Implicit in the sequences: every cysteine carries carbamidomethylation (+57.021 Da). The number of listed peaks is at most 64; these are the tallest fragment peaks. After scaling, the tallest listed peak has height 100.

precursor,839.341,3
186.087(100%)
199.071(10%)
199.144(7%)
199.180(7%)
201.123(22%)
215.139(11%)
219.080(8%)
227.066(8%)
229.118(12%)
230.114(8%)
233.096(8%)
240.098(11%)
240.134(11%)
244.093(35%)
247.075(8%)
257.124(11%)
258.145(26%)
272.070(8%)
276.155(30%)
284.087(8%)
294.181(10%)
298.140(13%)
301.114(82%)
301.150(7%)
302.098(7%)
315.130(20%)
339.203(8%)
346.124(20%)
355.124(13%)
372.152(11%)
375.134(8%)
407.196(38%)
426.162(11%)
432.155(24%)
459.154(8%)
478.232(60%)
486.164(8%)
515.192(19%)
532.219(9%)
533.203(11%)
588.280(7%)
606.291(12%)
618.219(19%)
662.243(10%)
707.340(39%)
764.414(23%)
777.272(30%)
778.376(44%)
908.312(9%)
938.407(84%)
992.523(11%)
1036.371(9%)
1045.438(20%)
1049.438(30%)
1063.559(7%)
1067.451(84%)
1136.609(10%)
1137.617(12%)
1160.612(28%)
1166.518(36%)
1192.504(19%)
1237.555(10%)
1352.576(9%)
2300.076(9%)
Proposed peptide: NADMTEDMQQDAVECATQAMEK [confident]
PTMs: only the fixed ones
Formula: C97H158N28O42S4
Intensity explained: 76%
Backbone bonds with an ion: 19 of 21
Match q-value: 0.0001
Order taken from the database: N1-A2, E21-K22
Matched peaks:
186.087(100%) "b2+"
199.071(10%) "none"
199.144(7%) "none"
199.180(7%) "none"
201.123(22%) "VE-CO internal"
215.139(11%) "none"
219.080(8%) "DM-CO internal"
227.066(8%) "none"
229.118(12%) "VE internal"
230.114(8%) "TQ internal"
233.096(8%) "MT internal"
240.098(11%) "none"
240.134(11%) "none"
244.093(35%) "QD internal"
247.075(8%) "DM internal"
257.124(11%) "QQ internal"
258.145(26%) "y2-H2O+"
272.070(8%) "none"
276.155(30%) "y2+"
284.087(8%) "b3-NH3+"
294.181(10%) "none"
298.140(13%) "none"
301.114(82%) "b3+"
301.150(7%) "ATQ internal"
302.098(7%) "none"
315.130(20%) "QDA internal"
339.203(8%) "none"
346.124(20%) "TED internal"
355.124(13%) "none"
372.152(11%) "QQD internal"
375.134(8%) "DMQ internal"
407.196(38%) "y3+"
426.162(11%) "none"
432.155(24%) "b4+"
459.154(8%) "none"
478.232(60%) "y4+"
486.164(8%) "none"
515.192(19%) "b5-H2O+"
532.219(9%) "none"
533.203(11%) "b5+"
588.280(7%) "y5-H2O+"
606.291(12%) "y5+"
618.219(19%) "none"
662.243(10%) "b6+"
707.340(39%) "y6+"
764.414(23%) "none"
777.272(30%) "b7+"
778.376(44%) "y7+"
908.312(9%) "b8+"
938.407(84%) "y8+"
992.523(11%) "none"
1036.371(9%) "b9+"
1045.438(20%) "none"
1049.438(30%) "y9-H2O+"
1063.559(7%) "none"
1067.451(84%) "y9+"
1136.609(10%) "none"
1137.617(12%) "none"
1160.612(28%) "none"
1166.518(36%) "y10+"
1192.504(19%) "none"
1237.555(10%) "y11+"
1352.576(9%) "y12+"
2300.076(9%) "none"

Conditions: Digestion of the proteins employed trypsin. Spectra were acquired on Q Exactive.